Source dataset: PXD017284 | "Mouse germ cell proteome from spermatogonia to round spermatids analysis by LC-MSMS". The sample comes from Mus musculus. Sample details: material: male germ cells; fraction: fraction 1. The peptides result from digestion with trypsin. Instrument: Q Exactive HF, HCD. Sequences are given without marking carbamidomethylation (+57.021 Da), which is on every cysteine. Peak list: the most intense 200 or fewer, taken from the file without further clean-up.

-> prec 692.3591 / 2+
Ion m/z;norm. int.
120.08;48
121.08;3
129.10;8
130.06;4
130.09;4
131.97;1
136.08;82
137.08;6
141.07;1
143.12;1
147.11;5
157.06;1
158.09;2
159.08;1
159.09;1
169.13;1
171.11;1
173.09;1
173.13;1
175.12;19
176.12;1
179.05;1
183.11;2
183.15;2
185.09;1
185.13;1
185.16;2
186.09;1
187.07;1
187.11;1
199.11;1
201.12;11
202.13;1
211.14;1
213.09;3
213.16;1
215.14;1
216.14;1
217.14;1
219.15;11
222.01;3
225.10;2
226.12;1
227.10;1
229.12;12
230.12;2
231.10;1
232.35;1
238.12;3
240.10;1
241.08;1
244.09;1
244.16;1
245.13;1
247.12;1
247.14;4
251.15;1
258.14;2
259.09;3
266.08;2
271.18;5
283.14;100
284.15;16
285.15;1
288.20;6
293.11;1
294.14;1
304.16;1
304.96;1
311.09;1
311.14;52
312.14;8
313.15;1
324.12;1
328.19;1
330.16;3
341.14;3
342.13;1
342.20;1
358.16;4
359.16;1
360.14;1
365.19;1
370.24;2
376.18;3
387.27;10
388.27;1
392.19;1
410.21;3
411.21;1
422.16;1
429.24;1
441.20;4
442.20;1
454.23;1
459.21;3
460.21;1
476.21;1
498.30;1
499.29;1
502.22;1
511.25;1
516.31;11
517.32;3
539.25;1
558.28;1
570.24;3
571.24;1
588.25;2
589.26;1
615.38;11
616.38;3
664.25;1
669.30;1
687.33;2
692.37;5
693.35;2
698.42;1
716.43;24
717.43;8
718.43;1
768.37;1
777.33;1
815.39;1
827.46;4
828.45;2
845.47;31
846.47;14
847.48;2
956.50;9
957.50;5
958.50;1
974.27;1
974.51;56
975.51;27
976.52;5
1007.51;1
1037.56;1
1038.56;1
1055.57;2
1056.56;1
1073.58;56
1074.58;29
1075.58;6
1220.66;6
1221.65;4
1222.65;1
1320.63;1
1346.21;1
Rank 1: YFVEETVEVIR
Confidence: 99%
Next best: n/a
Mods: none
Elemental formula: C64H98N14O20
Backbone bonds with an ion: 10 of 10
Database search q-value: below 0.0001
From protein: Bromodomain adjacent to zinc finger domain protein 1A (Baz1a, O88379)
Protein positions: 116-126
Neutral mass: 1382.704 Da
Order not fixed by the main ion series: none
Peaks accounted for: 283.14: a_2+ | 136.08: imm. Y | 974.51: y_8+ | 1073.58: y_9+ | 311.14: b_2+ | 120.08: imm. F | 845.47: y_7+ | 1074.58: y_9+ iso1 | 975.51: y_8+ iso1 | 716.43: y_6+ | 175.12: y_1+ | 284.15: a_2+ iso1 | 846.47: y_7+ iso1 | 229.12: int VE | 615.38: y_5+ | 219.15: int FV-CO | 516.31: y_4+ | 201.12: int TV | 387.27: y_3+ | 956.50: y_8-H2O+ | 312.14: b_2+ iso1 | 717.43: y_6+ iso1 | 1220.66: y_10+ | 137.08: imm. Y iso1 | 1075.58: y_9+ iso2 | 288.20: y_2+ | 976.52: y_8+ iso2 | 957.50: y_8-H2O+ iso1 | 271.18: y_2-NH3+ | 247.14: int FV | 358.16: int VEE | 827.46: y_7-H2O+ | 410.21: b_3+ | 616.38: y_5+ iso1 | 121.08: imm. F iso1 | 259.09: int EE | 459.21: int VEET | 517.32: y_4+ iso1 | 330.16: int ETV | 213.09: int ET-H2O | 376.18: int FVE | 158.09: y_1-NH3+ | 185.16: int VI-CO | 230.12: int VE iso1 | 370.24: y_3-NH3+ | 847.48: y_7+ iso2 | 1055.57: y_9-H2O+ | 183.11: int TV-H2O | 241.08: int EE-H2O | 342.13: int EET-H2O | 958.50: y_8-H2O+ iso2 | 429.24: int TVEV | 231.10: int ET | 173.13: int TV-CO | 285.15: a_2+ iso2 | 498.30: y_4-H2O+ | 360.14: int EET | 460.21: int VEET iso1 | 359.16: int VEE iso1 | 388.27: y_3+ iso1 | 342.20: int EVI | 411.21: b_3+ iso1 | 718.43: y_6+ iso2 | 213.16: int VI | 202.13: int TV iso1 | 539.25: b_4+ | 511.25: a_4+ | 698.42: y_6-H2O+ | 1056.56: y_9-NH3+ | 176.12: y_1+ iso1 | 328.19: int VEV